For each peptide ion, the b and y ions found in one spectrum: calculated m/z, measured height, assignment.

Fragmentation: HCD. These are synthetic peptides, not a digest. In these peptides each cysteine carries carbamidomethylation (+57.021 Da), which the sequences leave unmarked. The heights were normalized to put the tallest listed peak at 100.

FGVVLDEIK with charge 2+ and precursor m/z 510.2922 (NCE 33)
147.1128 23 y1
205.0972 72 b2
260.1969 30 y2
304.1656 32 b3
389.2395 15 y3
403.2340 2 b4
504.2664 33 y4
617.3505 75 y5
716.4189 100 y6
760.3876 2 b7
815.4873 29 y7
872.5088 62 y8

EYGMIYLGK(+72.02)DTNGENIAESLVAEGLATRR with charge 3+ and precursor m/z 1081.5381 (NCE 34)
175.1190 46 y1
293.1132 13 b2
350.1347 41 b3
950.4978 14 y18^2
1001.0216 37 y19^2
1058.5350 27 y20^2
1158.5931 32 y21^2
1187.1039 100 y22^2
1243.6459 37 y23^2
1325.1776 61 y24^2

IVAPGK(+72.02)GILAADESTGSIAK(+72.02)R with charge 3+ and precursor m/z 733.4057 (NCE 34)
175.1190 32 y1
213.1598 53 b2
280.1818 1 y4^2
284.1969 21 b3
319.6972 2 b6^2
348.2080 2 b7^2
375.2350 18 y2
402.7323 1 y7^2
404.7500 2 b8^2
446.2722 52 y3
461.2920 4 b9^2
496.8106 3 b10^2
559.3562 24 y4
638.3872 35 b6
646.3882 37 y5
695.4086 14 b7
703.4097 100 y6
804.4574 52 y7
808.4927 29 b8
891.4894 56 y8
921.5768 16 b9
958.0102 5 y18^2
992.6139 11 b10
1020.5320 18 y9
1063.6510 7 b11
1135.5590 25 y10
1178.6780 3 b12
1206.5961 17 y11
1277.6332 12 y12
1390.7173 6 y13
1560.8228 3 y15

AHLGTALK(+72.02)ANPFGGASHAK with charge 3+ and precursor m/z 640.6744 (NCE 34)
147.1128 7 y1
209.1033 38 b2
218.1499 6 y2
276.1505 1 b6^2
322.1874 19 b3
355.2088 13 y3
379.2088 4 b4
387.6983 2 y8^2
432.7505 12 b8^2
436.2247 35 y9^2
442.2408 10 y4
468.2691 3 b9^2
480.2565 8 b5
493.2462 2 y10^2
513.2780 4 y5
525.2905 2 b10^2
551.2936 28 b6
570.2994 11 y6
573.8170 1 b11^2
627.3209 71 y7
664.3777 46 b7
774.3893 35 y8
856.4600 1 y17^2
864.4938 29 b8
871.4421 100 y9
935.5309 26 b9
985.4850 13 y10
1049.5739 22 b10
1056.5221 16 y11
1256.6382 5 y12

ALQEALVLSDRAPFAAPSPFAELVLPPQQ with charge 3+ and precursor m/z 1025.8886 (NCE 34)
147.0764 4 y1
185.1284 4 b2
313.1870 6 b3
372.1878 17 y3
442.2296 3 b4
469.2405 100 y4
513.2667 5 b5
582.3246 6 y5
626.3508 5 b6
725.4192 3 b7
1196.6633 3 b11
1267.7004 5 b12
1582.8588 3 b15
1653.8959 13 b16

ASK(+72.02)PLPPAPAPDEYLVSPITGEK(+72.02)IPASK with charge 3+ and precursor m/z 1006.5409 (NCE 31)
147.1128 7 y1
234.1448 8 y2
305.1819 5 y3
359.1925 24 b3
402.2347 100 y4
422.7424 2 y7^2
456.2453 4 b4
501.7769 3 y9^2
515.3188 11 y5
558.3190 2 y10^2
569.3293 30 b5
606.8453 18 y11^2
650.3614 7 y12^2
666.3821 6 b6
715.4349 4 y6
834.4720 36 b8
837.9693 9 y15^2
844.4775 6 y7
901.4989 19 y8
902.4905 5 y16^2
1002.5466 22 y9
1002.5618 22 b10
1059.0619 1 b20^2
1092.5753 3 y20^2
1115.6306 3 y10
1176.6202 3 y22^2
1212.6835 28 y11
1225.1467 18 y23^2
1281.6887 1 y24^2
1299.7155 12 y12
1330.2151 3 y25^2
1398.7838 7 y13
1506.7474 2 b14
1619.8315 1 b15
1718.9000 2 b16
1805.9320 5 b17

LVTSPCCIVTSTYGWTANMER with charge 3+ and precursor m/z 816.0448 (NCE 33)
175.1190 17 y1
213.1598 28 b2
304.1616 6 y2
314.2074 8 b3
401.2395 4 b4
435.2020 6 y3
454.2082 1 y7^2
549.2449 18 y4
620.2820 38 y5
658.3229 2 b6
721.3298 61 y6
818.3535 17 b7
907.4091 33 y7
931.4376 15 b8
964.4305 100 y8
1030.5060 8 b9
1127.4939 34 y9
1131.5537 3 b10
1228.5415 13 y10
1315.5736 12 y11
1416.6212 16 y12
1515.6897 6 y13
1628.7737 1 y14
1788.8043 2 y15

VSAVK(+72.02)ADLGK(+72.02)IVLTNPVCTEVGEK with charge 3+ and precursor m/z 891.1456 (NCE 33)
147.1128 28 y1
187.1077 11 b2
258.1448 61 b3
276.1554 7 y2
333.1768 37 y3
357.2133 15 b4
428.7424 4 b8^2
432.2453 36 y4
557.3112 29 b10^2
561.2878 15 y5
613.8531 16 b11^2
628.3665 19 b6
662.3356 37 y6
673.8347 6 y12^2
743.3934 20 b7
856.4775 44 b8
913.4989 27 b9
1113.6150 100 b10
1226.6991 37 b11
1325.7675 13 b12

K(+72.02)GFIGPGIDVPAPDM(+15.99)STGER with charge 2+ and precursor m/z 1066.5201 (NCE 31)
175.1190 15 y1
258.1448 24 b2
304.1616 1 y2
361.1830 3 y3
405.2133 100 b3
462.2307 7 y4
518.2973 19 b4
549.2627 6 y5
575.3188 14 b5
577.3162 3 b11^2
588.2717 1 y11^2
672.3715 1 b6
696.2981 9 y6
702.3272 1 y13^2
729.3930 6 b7
779.3643 7 y15^2
807.8751 6 y16^2
811.3251 3 y7
842.4771 11 b8
886.4322 1 b17^2
908.3778 29 y8
937.9513 1 y18^2
957.5040 5 b9
979.4149 5 y9
1056.5724 8 b10
1076.4677 75 y10
1153.6252 1 b11
1175.5361 21 y11
1224.6624 8 b12
1290.5631 17 y12
1460.6686 1 y14
1557.7213 17 y15
1614.7428 24 y16
1727.8269 1 y17
1771.8571 1 b17

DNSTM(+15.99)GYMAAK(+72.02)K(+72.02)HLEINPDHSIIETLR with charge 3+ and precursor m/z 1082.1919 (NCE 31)
175.1190 69 y1
230.0771 68 b2
288.2030 11 y2
316.1923 10 y5^2
317.1092 27 b3
416.2504 2 y7^2
418.1569 9 b4
484.7798 28 y8^2
518.2933 16 y4
565.1923 11 b5
590.8196 63 y10^2
622.2137 4 b6
631.3774 25 y5
647.8411 38 y11^2
704.3832 8 y12^2
744.4614 11 y6
768.9045 24 y13^2
785.2770 11 b7
825.4465 40 y14^2
831.4935 29 y7
854.8871 4 b14^2
893.9760 90 y15^2
916.3175 6 b8
968.5524 52 y8
987.3546 8 b9
994.0340 64 y16^2
1032.9719 5 b17^2
1094.0920 48 y17^2
1129.6106 100 y18^2
1165.1292 90 y19^2
1180.6321 20 y10
1207.5413 52 b20^2
1230.6494 100 y20^2
1258.5078 1 b11
1294.6750 61 y11
1307.5992 7 b22^2
1312.1810 39 y21^2
1340.6918 74 y22^2
1414.2095 43 y23^2
1458.6239 1 b12
1508.2494 6 y25^2
1535.7284 9 b26^2
1536.8016 12 y13
1786.9446 5 y15

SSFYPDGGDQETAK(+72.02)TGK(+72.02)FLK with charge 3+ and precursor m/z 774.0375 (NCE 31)
147.1128 100 y1
175.0713 16 b2
204.1363 3 y3^2
260.1969 22 y2
322.1397 38 b3
407.2653 47 y3
485.2031 28 b4
664.4028 72 y5
783.9041 3 y13^2
918.4547 21 y16^2
965.5666 40 y7
1036.6038 34 y8
1073.5206 6 y18^2
1137.6514 31 y9
1266.6940 4 y10
1394.7526 8 y11
1509.7795 3 y12
1623.8224 4 y14

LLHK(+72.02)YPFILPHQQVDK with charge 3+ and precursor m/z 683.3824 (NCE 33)
147.1128 19 y1
227.1754 2 b2
262.1397 11 y2
361.2082 3 y3
364.2105 1 b5^2
364.2343 21 b3
377.6957 13 y6^2
412.7369 16 b6^2
426.2221 37 y7^2
482.7642 5 y8^2
486.2711 8 b7^2
489.2667 6 y4
542.8131 2 b8^2
564.3504 19 b4
617.3253 14 y5
661.3668 5 y11^2
727.4138 41 b5
742.8984 4 y12^2
754.3842 24 y6
824.4665 3 b6
844.4696 1 b13^2
851.4370 100 y7
911.4860 2 y14^2
964.5211 20 y8
971.5349 39 b7
1077.6051 7 y9
1084.6190 18 b8
1197.7030 3 b9
1224.6736 4 y10
1321.7263 8 y11
1484.7897 2 y12

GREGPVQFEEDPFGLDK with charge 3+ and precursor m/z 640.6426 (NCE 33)
147.1128 9 y1
200.6006 1 b4^2
214.1299 6 b2
249.1270 26 b5^2
262.1397 17 y2
298.6612 14 b6^2
338.6869 8 y6^2
343.1725 3 b3
362.6905 7 b7^2
375.2238 6 y3
396.2003 2 y7^2
400.1939 16 b4
432.2453 27 y4
436.2247 5 b8^2
497.2467 4 b5
500.7460 2 b9^2
565.2673 1 b10^2
579.3137 10 y5
596.3151 59 b6
676.3665 100 y6
724.3737 62 b7
791.3934 20 y7
871.4421 10 b8
920.4360 26 y8
1000.4847 6 b9
1049.4786 23 y9
1129.5272 1 b10
1196.5470 29 y10
1244.5542 5 b11
1324.6056 1 y11

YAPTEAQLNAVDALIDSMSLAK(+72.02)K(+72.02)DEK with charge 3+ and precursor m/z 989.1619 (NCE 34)
147.1128 16 y1
235.1077 14 b2
276.1554 17 y2
332.1605 3 b3
391.1823 43 y3
433.2082 4 b4
562.2507 17 b5
591.2985 88 y4
633.2878 19 b6
761.3464 23 b7
791.4146 84 y5
862.4517 99 y6
874.4305 28 b8
975.5357 41 y7
988.4734 14 b9
1059.5105 29 b10
1062.5677 100 y8
1158.5790 9 b11
1193.6083 27 y9
1273.6060 13 b12
1280.6403 34 y10
1344.6431 25 b13
1345.6652 22 b24^2
1395.6672 72 y11
1457.7271 13 b14
1508.7512 28 y12
1621.8353 6 y13